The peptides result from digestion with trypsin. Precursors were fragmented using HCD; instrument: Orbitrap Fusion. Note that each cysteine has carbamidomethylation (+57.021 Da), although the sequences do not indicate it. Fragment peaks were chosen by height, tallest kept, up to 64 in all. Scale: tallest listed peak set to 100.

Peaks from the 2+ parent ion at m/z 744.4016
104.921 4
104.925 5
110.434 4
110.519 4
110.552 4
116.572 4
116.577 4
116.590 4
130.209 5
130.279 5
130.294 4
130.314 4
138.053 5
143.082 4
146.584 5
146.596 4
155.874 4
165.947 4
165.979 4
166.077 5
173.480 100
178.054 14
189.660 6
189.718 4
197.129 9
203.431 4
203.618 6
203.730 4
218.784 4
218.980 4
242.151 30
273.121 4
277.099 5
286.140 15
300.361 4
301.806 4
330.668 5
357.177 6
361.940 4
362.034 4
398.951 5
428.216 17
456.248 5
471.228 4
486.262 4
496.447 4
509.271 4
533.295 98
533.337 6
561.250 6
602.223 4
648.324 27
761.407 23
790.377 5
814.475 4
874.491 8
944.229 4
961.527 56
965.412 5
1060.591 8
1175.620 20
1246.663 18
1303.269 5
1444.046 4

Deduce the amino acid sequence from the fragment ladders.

At charge 2+, a precursor m/z of 744.4016 gives a neutral mass of 1486.789 Da.

Beginning at water plus a proton (19.018), read the y ions from the C-terminus:
y 533.295: +514.277 = an unresolved gap
y 648.324: +115.029 = D
y 761.407: +113.083 = L/I
y 874.491: +113.084 = L/I
y 961.527: +87.036 = S
y 1060.591: +99.064 = V
y 1175.620: +115.029 = D
y 1246.663: +71.043 = A
Intact peptide (MH+) less the final y ion: 241.13 = a gap (could be L/I + Q, in either order)

b fragments, read from the N-terminus, starting with one proton (1.007):
b2 143.082: +142.075 = a gap consistent with A + A
b3 242.151: +99.069 = V
b 428.216: +186.065 = a gap (could be W, or A + D, or E + G, in either order)

These singly charged ions give only part of the sequence: <gap 142.075>VADVSLLD<gap 514.277>. L stands for leucine or isoleucine, which have the same mass.

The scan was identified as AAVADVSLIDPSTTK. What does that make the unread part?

Gap 142.075 -> AA (142.074)
Gap 514.277 -> PSTTK (514.275)
Whole peptide: calculated 1486.788 Da, measured 1486.789.

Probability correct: 0.99
Interpreted peaks: 143.082 [b2], 242.151 [b3], 286.140 [int VAD], 357.177 [int AVAD], 428.216 [b5], 509.271 [b6-H2O], 533.295 [y5], 648.324 [y6], 761.407 [y7], 874.491 [y8], 961.527 [y9], 1060.591 [y10], 1175.620 [y11], 1246.663 [y12]